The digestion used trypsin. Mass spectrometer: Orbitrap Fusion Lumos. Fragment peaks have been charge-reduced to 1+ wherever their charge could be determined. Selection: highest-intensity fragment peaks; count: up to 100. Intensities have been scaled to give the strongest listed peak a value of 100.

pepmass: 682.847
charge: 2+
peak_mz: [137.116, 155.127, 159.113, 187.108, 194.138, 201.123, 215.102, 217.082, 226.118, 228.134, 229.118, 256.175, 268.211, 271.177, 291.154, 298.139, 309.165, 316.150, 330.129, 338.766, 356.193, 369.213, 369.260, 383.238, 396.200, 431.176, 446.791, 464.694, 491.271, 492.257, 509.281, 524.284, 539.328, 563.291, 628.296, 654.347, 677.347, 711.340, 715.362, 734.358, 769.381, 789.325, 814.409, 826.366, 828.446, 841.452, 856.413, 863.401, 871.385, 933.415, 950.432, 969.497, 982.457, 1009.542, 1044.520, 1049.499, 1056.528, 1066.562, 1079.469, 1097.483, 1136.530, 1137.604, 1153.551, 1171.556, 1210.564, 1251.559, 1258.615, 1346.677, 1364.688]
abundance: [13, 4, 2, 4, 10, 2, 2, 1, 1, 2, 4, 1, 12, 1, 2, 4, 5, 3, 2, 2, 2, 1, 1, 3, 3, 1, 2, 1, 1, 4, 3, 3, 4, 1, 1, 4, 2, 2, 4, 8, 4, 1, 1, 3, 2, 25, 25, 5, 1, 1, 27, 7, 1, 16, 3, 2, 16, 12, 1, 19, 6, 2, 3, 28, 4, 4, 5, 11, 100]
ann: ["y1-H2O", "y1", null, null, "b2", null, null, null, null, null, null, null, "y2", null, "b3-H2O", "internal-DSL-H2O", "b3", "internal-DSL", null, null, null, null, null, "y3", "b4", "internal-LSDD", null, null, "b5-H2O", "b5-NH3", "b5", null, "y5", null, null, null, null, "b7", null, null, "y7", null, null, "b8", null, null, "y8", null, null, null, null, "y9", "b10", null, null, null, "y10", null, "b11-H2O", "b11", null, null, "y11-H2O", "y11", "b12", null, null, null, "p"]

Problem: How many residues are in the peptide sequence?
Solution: A total of 13 residues.

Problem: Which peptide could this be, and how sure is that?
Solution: GK[Label:13C(6)15N(2)]DSLSDDGVDLK[Label:13C(6)15N(2)], almost certain, 99%

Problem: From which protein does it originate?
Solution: Tyrosine-protein kinase Lyn (LYN, P07948), residues 8 to 20.

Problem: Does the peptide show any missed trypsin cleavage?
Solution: None present.

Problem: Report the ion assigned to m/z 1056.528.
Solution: m/z 1056.528 is identified as y10, representing the last 10 residues (SLSDDGVDLK), charge 1+.